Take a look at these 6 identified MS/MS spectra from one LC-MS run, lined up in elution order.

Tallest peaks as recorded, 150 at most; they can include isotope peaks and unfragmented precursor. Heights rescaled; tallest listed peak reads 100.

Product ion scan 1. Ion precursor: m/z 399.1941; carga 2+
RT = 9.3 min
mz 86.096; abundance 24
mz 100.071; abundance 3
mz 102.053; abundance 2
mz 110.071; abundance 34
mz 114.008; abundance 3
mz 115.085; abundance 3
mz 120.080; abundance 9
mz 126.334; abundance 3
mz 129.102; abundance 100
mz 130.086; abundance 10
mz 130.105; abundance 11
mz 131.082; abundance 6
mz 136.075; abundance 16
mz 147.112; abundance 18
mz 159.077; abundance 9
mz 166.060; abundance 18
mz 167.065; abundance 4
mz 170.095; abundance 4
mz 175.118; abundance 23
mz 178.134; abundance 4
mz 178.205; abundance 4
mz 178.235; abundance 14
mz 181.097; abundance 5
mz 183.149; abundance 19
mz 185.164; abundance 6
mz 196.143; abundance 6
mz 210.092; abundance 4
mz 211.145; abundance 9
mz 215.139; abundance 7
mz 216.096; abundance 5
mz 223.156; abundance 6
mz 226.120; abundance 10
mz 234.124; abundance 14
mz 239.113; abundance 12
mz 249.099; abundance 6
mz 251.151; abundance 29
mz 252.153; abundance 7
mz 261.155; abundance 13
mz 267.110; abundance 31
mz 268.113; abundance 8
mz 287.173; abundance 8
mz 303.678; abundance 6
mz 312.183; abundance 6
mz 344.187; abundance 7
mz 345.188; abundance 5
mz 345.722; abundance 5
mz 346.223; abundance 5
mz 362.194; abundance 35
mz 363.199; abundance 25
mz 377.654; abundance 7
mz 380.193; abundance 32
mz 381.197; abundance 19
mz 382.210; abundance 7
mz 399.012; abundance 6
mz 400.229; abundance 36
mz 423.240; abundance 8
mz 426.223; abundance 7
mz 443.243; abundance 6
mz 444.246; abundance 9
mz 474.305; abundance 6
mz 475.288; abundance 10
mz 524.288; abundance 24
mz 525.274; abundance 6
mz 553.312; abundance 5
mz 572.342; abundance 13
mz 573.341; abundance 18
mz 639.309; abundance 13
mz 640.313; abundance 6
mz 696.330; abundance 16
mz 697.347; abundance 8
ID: TGDTFTR (confidence 90%)
Chemical formula: C33H52N10O13
Mass error: +2.6 ppm
Bond coverage: 5 of 6
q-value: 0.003
Marked peaks: 175.118: y1, 423.240: y3, 524.288: y4, 639.309: y5, 696.330: y6, 159.077: b2, 131.082: a2, 120.080: Imm-F, 640.313: y5 13C

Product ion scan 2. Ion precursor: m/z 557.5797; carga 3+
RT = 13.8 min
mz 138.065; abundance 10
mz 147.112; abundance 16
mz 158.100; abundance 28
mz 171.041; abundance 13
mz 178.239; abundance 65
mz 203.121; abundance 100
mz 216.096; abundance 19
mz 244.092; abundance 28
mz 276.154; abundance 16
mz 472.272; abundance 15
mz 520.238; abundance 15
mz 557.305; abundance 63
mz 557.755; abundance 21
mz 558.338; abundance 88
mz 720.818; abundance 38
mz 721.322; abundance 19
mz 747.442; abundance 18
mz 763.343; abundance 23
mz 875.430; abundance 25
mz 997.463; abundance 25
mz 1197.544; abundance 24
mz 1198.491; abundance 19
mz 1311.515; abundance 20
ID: MVNEAESFKDEDEK (confidence 90%)
Chemical formula: C69H107N17O29S
Mass error: +1.9 ppm
Bond coverage: 6 of 13
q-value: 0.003
Marked peaks: 147.112: y1, 276.154: y2, 763.343: y6, 997.463: y8, 1197.544: y10, 720.818: y12^2, 203.121: a2, 244.092: int(NE), 520.238: int(FKDE), 721.322: y12^2 13C

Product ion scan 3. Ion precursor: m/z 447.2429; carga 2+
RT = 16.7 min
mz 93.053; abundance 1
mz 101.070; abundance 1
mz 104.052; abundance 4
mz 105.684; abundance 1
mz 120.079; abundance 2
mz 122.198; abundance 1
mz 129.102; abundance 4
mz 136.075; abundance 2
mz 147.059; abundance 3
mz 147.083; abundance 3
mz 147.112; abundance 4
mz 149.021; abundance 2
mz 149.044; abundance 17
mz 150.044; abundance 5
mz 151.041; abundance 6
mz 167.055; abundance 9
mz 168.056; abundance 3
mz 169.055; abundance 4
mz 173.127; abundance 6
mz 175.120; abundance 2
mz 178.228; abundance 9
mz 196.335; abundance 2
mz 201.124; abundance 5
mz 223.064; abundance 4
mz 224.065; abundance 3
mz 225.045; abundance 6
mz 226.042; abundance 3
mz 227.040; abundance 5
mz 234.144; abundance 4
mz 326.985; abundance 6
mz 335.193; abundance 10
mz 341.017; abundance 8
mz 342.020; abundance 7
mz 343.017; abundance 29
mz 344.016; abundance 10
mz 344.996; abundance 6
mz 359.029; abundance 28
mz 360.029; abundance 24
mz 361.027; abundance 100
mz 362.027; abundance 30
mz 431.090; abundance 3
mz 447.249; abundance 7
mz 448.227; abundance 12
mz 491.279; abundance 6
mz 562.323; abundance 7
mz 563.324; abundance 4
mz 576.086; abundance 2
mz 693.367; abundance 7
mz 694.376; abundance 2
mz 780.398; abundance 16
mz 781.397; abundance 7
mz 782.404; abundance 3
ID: ISMAGVTSK (confidence 99%)
Chemical formula: C37H68N10O13S
Mass error: +2.7 ppm
Bond coverage: 7 of 8
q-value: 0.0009
Marked peaks: 147.112: y1, 234.144: y2, 335.193: y3, 491.279: y5, 562.323: y6, 693.367: y7, 780.398: y8, 201.124: b2, 129.102: y1-18, 173.127: a2, 104.052: Imm-M, 563.324: y6 13C, 694.376: y7 13C, 781.397: y8 13C, 782.404: y8 13C2

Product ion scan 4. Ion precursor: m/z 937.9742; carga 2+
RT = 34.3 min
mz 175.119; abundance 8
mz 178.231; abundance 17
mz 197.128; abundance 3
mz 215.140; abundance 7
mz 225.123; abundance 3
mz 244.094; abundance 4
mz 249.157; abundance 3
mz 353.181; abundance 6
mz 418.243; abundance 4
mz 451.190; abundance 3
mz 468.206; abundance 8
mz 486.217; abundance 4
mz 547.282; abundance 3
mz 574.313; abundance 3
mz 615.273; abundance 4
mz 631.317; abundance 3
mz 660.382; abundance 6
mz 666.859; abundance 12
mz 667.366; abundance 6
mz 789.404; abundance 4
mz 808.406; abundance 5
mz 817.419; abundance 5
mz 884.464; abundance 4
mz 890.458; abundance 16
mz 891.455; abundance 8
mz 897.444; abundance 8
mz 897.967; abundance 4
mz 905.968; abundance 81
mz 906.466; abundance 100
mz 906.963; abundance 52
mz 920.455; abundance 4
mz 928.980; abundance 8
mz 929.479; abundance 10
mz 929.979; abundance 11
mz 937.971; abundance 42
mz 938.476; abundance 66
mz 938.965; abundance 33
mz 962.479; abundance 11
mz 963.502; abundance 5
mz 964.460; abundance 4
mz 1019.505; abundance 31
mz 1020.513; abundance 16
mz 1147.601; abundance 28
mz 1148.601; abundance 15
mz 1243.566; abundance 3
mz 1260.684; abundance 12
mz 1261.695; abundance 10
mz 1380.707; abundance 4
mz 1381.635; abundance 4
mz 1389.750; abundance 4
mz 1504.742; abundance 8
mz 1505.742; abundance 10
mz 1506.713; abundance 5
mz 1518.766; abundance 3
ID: ELQDELKETEIEATAR (confidence 99%)
Chemical formula: C78H131N21O32
Mass error: +3.7 ppm
Bond coverage: 11 of 15
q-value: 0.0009
Marked peaks: 175.119: y1, 418.243: y4, 547.282: y5, 660.382: y6, 789.404: y7, 890.458: y8, 1019.505: y9, 1147.601: y10, 574.313: y10^2, 1260.684: y11, 1389.750: y12, 1504.742: y13, 486.217: b4, 615.273: b5, 808.406: y14-17^2, 225.123: b2-18, 353.181: b3-18, 468.206: b4-18, 215.140: a2, 928.980: p-18^2, 929.479: p-17^2, 937.971: p^2, 891.455: y8 13C, 929.979: p-17^2 13C, 938.476: p^2 13C, 1020.513: y9 13C, 1148.601: y10 13C, 1261.695: y11 13C, 1505.742: y13 13C

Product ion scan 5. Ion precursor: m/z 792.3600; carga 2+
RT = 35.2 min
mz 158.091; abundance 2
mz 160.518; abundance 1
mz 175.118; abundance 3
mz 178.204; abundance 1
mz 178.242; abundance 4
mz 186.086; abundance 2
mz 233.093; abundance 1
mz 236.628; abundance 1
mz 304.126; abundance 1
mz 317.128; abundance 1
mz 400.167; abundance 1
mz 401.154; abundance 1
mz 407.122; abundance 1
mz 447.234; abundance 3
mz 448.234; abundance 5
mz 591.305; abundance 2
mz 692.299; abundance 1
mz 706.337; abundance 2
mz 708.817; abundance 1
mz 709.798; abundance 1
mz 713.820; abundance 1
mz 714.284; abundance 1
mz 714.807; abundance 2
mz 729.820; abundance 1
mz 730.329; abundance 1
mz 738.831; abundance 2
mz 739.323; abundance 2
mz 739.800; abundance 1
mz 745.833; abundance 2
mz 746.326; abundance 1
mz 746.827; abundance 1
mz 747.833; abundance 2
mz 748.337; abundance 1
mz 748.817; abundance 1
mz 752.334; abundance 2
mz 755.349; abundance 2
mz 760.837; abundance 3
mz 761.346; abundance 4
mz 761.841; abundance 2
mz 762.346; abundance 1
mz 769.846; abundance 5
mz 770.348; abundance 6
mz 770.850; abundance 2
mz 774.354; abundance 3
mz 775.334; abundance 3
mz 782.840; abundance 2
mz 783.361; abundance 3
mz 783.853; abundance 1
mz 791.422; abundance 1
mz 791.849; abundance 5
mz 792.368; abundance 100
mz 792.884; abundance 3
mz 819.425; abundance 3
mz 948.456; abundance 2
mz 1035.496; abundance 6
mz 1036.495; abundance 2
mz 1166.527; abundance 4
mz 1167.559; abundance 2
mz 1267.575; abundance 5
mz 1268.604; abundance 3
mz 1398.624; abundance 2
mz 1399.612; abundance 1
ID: NAMTMSEIDTSIDR (confidence 99%)
Chemical formula: C62H106N18O26S2
Mass error: +5.5 ppm
Bond coverage: 9 of 13
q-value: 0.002
Marked peaks: 175.118: y1, 591.305: y5, 706.337: y6, 819.425: y7, 948.456: y8, 1035.496: y9, 1166.527: y10, 1267.575: y11, 1398.624: y12, 186.086: b2, 317.128: b3, 400.167: b4-18, 401.154: b4-17, 158.091: a2, 783.361: p-18^2, 1036.495: y9 13C

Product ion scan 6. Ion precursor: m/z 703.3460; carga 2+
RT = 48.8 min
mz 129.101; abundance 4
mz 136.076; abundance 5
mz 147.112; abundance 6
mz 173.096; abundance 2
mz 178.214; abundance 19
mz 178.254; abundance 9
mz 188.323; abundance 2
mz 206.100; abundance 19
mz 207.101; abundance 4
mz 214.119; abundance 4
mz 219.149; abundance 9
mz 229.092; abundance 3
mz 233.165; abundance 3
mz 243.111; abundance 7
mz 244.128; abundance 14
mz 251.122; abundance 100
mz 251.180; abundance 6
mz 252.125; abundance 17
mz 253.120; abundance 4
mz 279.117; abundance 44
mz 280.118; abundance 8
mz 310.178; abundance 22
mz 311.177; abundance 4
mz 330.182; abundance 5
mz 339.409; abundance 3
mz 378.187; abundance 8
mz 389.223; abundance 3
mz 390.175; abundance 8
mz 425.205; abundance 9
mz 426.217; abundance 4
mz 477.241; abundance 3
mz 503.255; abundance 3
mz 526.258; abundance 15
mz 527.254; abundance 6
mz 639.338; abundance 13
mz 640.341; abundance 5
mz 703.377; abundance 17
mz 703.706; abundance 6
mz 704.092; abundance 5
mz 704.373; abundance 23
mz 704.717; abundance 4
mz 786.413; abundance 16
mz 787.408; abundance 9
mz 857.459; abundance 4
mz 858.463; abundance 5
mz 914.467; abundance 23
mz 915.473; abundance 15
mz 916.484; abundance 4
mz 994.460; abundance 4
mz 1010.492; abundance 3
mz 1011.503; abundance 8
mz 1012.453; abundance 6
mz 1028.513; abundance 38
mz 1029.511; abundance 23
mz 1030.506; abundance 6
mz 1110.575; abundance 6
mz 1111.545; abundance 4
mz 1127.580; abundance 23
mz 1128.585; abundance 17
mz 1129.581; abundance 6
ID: MFVNGAFLTDYK (confidence 99%)
Chemical formula: C66H96N14O18S
Mass error: +1.9 ppm
Bond coverage: 9 of 11
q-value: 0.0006
Marked peaks: 147.112: y1, 310.178: y2, 425.205: y3, 526.258: y4, 639.338: y5, 786.413: y6, 914.467: y8, 1028.513: y9, 1127.580: y10, 279.117: b2, 378.187: b3, 1010.492: y9-18, 251.122: a2, 214.119: int(VN), 243.111: int(NGA), 389.223: int(GAFL), 477.241: int(FLTD), 136.076: Imm-Y, 252.125: a2 13C, 280.118: b2 13C, 640.341: y5 13C, 915.473: y8 13C, 916.484: y8 13C2, 1029.511: y9 13C, 1030.506: y9 13C2, 1128.585: y10 13C, 1129.581: y10 13C2

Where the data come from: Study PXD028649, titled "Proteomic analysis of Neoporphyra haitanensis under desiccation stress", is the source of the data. In terms of species, the sample is from Pyropia haitanensis. The sample: material: thalli; treatment: hydrated (control). Proteins were cut into peptides with trypsin. Fragmentation was carried out by HCD, with Orbitrap Fusion Lumos as the instrument.